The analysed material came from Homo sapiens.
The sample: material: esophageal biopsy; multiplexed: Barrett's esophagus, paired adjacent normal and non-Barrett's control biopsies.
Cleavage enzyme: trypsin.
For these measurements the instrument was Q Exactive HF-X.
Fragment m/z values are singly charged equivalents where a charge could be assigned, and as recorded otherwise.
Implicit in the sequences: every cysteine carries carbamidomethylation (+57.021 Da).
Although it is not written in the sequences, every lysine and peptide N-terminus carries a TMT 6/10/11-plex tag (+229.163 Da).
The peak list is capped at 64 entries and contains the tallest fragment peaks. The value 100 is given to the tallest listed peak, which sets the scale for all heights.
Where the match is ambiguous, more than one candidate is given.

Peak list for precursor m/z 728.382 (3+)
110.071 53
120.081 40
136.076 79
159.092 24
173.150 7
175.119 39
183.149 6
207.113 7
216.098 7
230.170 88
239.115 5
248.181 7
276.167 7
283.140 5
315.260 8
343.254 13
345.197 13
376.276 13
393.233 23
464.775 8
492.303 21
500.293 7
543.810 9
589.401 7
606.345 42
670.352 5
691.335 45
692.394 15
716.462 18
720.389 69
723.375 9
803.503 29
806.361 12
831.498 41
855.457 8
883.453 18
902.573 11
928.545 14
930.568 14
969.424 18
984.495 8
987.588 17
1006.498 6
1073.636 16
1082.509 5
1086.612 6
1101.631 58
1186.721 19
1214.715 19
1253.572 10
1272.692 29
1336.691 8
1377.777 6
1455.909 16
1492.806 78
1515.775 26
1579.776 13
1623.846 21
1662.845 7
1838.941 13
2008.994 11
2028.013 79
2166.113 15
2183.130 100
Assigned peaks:
- Imm-H, 110.071
- Imm-F, 120.081
- Imm-Y, 136.076
- y1, 175.119
- y3^2, 207.113
- intact tag, 230.170
- int HT, 239.115
- y2, 276.167
- b1, 345.197
- y5, 691.335
- a3, 803.503
- y6, 806.361
- b3, 831.498
- a4, 902.573
- b4, 930.568
- y7, 969.424
- b5, 987.588
- a6, 1073.636
- y8, 1082.509
- b6, 1101.631
- a7, 1186.721
- b7, 1214.715
- y10, 1253.572
- b8, 1377.777
- b9, 1492.806
- b10, 1623.846
- y13, 1838.941
- parent, 2183.130
Leading candidate: DKEVGNLYDMFHTR
Probability: 99%
Competing matches: none found
Modifications: only the fixed ones; Formula: C91[13C]8H153N23[15N]2O28S; Monoisotopic mass: 2182.1247 Da; Share of listed intensity explained: 59%; Cleavages seen: 12 of 13; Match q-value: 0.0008; Precursor neutral mass: 2182.124 Da